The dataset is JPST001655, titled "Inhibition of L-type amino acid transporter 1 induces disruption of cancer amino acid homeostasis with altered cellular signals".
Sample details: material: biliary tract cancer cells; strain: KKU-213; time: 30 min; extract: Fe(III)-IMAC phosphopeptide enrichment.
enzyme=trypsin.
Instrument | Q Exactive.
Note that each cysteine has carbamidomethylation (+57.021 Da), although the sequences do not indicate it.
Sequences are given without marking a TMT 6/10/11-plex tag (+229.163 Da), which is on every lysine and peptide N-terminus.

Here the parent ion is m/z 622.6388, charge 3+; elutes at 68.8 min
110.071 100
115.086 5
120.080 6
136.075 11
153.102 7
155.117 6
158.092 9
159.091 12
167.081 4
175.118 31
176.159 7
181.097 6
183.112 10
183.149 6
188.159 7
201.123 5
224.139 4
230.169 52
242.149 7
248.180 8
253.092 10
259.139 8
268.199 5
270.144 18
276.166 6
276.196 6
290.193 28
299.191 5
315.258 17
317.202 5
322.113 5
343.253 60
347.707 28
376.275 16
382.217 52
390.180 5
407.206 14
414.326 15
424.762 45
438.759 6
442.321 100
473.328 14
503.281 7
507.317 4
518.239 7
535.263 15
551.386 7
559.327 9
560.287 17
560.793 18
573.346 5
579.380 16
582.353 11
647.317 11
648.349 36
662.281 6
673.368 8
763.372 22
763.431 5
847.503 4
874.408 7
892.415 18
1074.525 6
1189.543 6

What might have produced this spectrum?
  LVHDS[Phospho]LEDLQMTR - 99%

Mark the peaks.
175.118 (y1), 276.166 (y2), 407.206 (y3), 535.263 (y4), 648.349 (y5), 763.372 (y6), 892.415 (y7), 343.253 (b1), 442.321 (b2), 579.380 (b3), 290.193 (b3^2), 347.707 (b4^2), 158.092 (y1-NH3), 259.139 (y2-NH3), 390.180 (y3-NH3), 518.239 (y4-NH3), 874.408 (y7-H2O), 1074.525 (y9-H3PO4), 1189.543 (y10-H3PO4), 763.431 (b5-H3PO4), 382.217 (b5-H3PO4^2), 438.759 (b6-H3PO4^2), 503.281 (b7-H3PO4^2), 560.793 (b8-H3PO4^2), 315.258 (a1), 414.326 (a2), 551.386 (a3), 242.149 (int(LQ)), 253.092 (int(HD)), 110.071 (immonium H), 230.169 (intact tag)